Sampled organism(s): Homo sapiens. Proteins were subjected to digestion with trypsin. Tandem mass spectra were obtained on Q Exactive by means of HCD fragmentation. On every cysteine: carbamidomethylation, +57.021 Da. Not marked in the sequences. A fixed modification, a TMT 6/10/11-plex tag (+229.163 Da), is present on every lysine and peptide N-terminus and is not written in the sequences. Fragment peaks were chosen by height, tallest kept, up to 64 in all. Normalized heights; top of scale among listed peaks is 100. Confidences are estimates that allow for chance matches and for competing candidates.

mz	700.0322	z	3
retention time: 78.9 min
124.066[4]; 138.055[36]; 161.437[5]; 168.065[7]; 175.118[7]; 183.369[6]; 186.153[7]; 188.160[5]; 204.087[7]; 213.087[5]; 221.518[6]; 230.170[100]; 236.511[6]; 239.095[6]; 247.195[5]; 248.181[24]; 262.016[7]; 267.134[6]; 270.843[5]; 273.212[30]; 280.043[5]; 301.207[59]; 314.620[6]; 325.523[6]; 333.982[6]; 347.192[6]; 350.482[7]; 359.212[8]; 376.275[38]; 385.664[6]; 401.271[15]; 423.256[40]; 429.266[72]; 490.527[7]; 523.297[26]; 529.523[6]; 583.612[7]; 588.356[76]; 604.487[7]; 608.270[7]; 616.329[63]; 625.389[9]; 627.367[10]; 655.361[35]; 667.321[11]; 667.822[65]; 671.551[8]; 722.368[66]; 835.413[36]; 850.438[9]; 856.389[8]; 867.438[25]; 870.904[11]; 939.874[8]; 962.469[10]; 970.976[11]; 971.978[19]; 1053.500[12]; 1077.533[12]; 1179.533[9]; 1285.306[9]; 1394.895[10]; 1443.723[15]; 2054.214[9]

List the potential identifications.
  AQPEPDGEAETRPDK (high, 99%)

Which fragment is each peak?
y1: 376.28
y3: 588.36
y5++: 423.26
y7++: 523.30
y9++: 616.33
y11: 1443.72
y11++: 722.37
y13++: 835.41
b1: 301.21
b2: 429.27
b4: 655.36
b6: 867.44
b8: 1053.50
a1: 273.21
a2: 401.27
a4: 627.37
internal PD: 213.09
cleaved tag: 230.17

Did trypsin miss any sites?
The peptide contains none.